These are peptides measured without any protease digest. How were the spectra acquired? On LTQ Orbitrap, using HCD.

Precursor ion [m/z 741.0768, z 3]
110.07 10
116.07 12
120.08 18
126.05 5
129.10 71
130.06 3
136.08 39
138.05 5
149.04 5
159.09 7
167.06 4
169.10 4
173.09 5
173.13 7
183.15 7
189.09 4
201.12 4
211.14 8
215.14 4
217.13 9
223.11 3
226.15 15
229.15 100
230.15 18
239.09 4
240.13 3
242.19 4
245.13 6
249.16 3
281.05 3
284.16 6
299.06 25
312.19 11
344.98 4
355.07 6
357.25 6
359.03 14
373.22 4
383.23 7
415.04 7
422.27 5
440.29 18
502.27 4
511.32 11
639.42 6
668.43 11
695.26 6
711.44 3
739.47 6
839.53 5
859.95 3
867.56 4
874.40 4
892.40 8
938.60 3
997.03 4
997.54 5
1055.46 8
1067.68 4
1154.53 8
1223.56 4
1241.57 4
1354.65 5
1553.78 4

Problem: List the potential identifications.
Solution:
  FPKESDTSYVSLKAPLTKPL, probability 99%

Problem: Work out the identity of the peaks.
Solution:
229.15  y(2)
136.08  Imm-Y
120.08  Imm-F
440.29  y(4)-H2O
230.15  internal-TK
226.15  internal-PK
312.19  internal-PLT
668.43  y(6)
217.13  a(2)
1154.53  b(10)
892.40  b(8)
1055.46  b(9)
211.14  y(2)-H2O
173.13  internal-SL-CO
383.23  internal-APLT
357.25  y(3)
245.13  b(2)
739.47  y(7)
1354.65  b(12)
215.14  internal-LT
201.12  internal-SL
373.22  b(3)
1067.68  y(10)
867.56  y(8)
169.10  internal-AP
502.27  b(4)
874.40  b(8)-H2O
1553.78  b(14)
1223.56  b(11)-H2O
189.09  internal-TS
1241.57  b(11)
242.19  internal-LK
997.03  b(18) 2+

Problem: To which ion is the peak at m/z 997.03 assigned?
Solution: m/z 997.03, ion b(18) 2+, the first 18 residues (FPKESDTSYVSLKAPLTK), charge 2+.

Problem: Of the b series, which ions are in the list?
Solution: b2, b3, b4, b8, b9, b10, b11, b12, b14 and b18.